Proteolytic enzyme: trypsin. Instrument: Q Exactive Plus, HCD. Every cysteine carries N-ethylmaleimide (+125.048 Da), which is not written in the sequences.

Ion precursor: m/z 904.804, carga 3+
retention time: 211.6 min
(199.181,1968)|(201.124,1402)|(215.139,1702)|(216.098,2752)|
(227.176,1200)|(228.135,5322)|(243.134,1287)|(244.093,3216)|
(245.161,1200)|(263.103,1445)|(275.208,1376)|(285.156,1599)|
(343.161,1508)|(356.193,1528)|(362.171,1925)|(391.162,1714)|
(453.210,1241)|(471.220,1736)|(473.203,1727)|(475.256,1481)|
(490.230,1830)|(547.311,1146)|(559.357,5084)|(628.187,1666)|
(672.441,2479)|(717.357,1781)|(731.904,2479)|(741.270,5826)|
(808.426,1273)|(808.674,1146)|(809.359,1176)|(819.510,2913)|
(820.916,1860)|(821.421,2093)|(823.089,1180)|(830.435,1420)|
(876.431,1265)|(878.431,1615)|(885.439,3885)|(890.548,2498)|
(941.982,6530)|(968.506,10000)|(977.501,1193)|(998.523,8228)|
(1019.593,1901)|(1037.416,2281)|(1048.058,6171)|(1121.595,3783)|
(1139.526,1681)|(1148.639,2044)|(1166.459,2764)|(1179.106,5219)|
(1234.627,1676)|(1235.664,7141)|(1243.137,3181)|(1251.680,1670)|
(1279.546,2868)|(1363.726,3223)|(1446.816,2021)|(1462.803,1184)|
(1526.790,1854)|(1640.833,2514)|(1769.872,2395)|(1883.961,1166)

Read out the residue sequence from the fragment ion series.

The precursor sits at m/z 904.804 with charge 3+, so the neutral mass is 2711.390 Da.

y ladder (C-terminus first), start = water + proton (19.018):
y2 275.208: +256.190 = a gap consistent with K + K
y(n) 559.357: +284.149 = a gap that fits Q + R (order open)
y(n) 672.441: +113.084 = L/I
y(n) 819.510: +147.069 = F
y(n) 890.548: +71.038 = A
y(n) 1019.593: +129.045 = E
y(n) 1148.639: +129.046 = E
y(n) 1235.664: +87.025 = S
y(n) 1363.726: +128.062 = Q
y(n) 1526.790: +163.064 = Y
y(n) 1640.833: +114.043 = N
y(n) 1769.872: +129.039 = E
Step from the final y ion to the whole peptide (MH+): 942.53 = a stretch that the mass alone does not identify

The b ions, taken from the N-terminus, build up from a proton (1.007):
b(n) 228.135: +227.128 = a gap that fits A + R, or L/I + N, or Q + V (order open)
b(n) 356.193: +128.058 = Q
b(n) 471.220: +115.027 = D
b(n) 717.357: +246.137 = a gap that fits F + V (order open)
b(n) 830.435: +113.078 = L/I

Across the two ladders, b 830.435 to the complement of y 1769.872: 113.10 = L/I

So far the sequence reads (227.128 Da)QD(246.137 Da)LLENYQSEEAFL(284.149 Da)(256.190 Da), with masses in place of the unread parts. Read L as L or I.

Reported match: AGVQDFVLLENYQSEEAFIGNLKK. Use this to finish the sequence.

227.128 Da is AGV, whose residues add up to 227.127.
246.137 Da is FV, whose residues add up to 246.137.
284.149 Da is GNL, whose residues add up to 284.148.
256.190 Da is KK, whose residues add up to 256.190.
The peptide's calculated mass is 2711.381 Da.

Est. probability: 99%
Peak labels: 199.181 -> internal-LL-28, 215.139 -> internal-LE-28, 216.098 -> internal-QS, 227.176 -> internal-LL, 228.135 -> b3, 243.134 -> internal-LE, 244.093 -> internal-QD, 263.103 -> internal-DF, 275.208 -> y2, 285.156 -> internal-GVQ, 343.161 -> internal-VQD, 356.193 -> b4, 362.171 -> internal-DFV, 391.162 -> internal-QDF, 453.210 -> b5-18, 471.220 -> b5, 475.256 -> internal-DFVL, 490.230 -> internal-VQDF, 559.357 -> y5, 672.441 -> y6, 717.357 -> b7, 819.510 -> y7, 820.916 -> y14^2+, 821.421 -> y14^2+ iso1, 830.435 -> b8, 876.431 -> y15-18^2+, 885.439 -> y15^2+, 890.548 -> y8, 941.982 -> y16^2+, 998.523 -> y17^2+, 1019.593 -> y9, 1048.058 -> y18^2+, 1121.595 -> y19^2+, 1148.639 -> y10, 1179.106 -> y20^2+, 1234.627 -> y21-17^2+, 1235.664 -> y11, 1243.137 -> y21^2+, 1363.726 -> y12, 1526.790 -> y13, 1640.833 -> y14, 1769.872 -> y15